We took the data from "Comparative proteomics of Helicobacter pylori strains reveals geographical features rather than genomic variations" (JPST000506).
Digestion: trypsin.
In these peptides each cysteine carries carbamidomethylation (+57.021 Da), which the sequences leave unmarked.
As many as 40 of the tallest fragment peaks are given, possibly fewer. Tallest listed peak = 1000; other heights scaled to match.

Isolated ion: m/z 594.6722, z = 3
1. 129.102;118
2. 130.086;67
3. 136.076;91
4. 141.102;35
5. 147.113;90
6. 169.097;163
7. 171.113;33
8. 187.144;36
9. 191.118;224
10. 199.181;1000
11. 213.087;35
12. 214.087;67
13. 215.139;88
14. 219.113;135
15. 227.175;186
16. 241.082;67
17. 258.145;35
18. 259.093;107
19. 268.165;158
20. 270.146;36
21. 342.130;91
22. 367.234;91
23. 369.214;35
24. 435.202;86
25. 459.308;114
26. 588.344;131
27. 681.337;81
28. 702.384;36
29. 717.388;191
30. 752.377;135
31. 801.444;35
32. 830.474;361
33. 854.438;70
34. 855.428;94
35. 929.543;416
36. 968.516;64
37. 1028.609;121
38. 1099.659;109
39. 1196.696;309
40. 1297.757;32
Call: LIEETPAVVLEEGVRK 0.99
Modified residues: none
Formula: C79H136N20O26
Theoretical neutral mass: 1780.9935 Da
Matched intensity: 74%
Bonds covered: 11 of 15
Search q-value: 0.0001
Precursor neutral mass: 1780.995 Da
Residues the ladder does not order: G13-R15
Annotation:
1. 129.102;118 [y1-18]
2. 130.086;67 [y1-17]
3. 136.076;91 [?]
4. 141.102;35 [int PA-28]
5. 147.113;90 [y1]
6. 169.097;163 [int PA]
7. 171.113;33 [int AV]
8. 187.144;36 [?]
9. 191.118;224 [?]
10. 199.181;1000 [a2]
11. 213.087;35 [?]
12. 214.087;67 [?]
13. 215.139;88 [?]
14. 219.113;135 [?]
15. 227.175;186 [b2]
16. 241.082;67 [int EE-18]
17. 258.145;35 [?]
18. 259.093;107 [int EE]
19. 268.165;158 [int PAV]
20. 270.146;36 [int TPA]
21. 342.130;91 [?]
22. 367.234;91 [int PAVV]
23. 369.214;35 [int TPAV]
24. 435.202;86 [?]
25. 459.308;114 [y4]
26. 588.344;131 [y5]
27. 681.337;81 [?]
28. 702.384;36 [?]
29. 717.388;191 [y6]
30. 752.377;135 [?]
31. 801.444;35 [?]
32. 830.474;361 [y7]
33. 854.438;70 [?]
34. 855.428;94 [?]
35. 929.543;416 [y8]
36. 968.516;64 [?]
37. 1028.609;121 [y9]
38. 1099.659;109 [y10]
39. 1196.696;309 [y11]
40. 1297.757;32 [y12]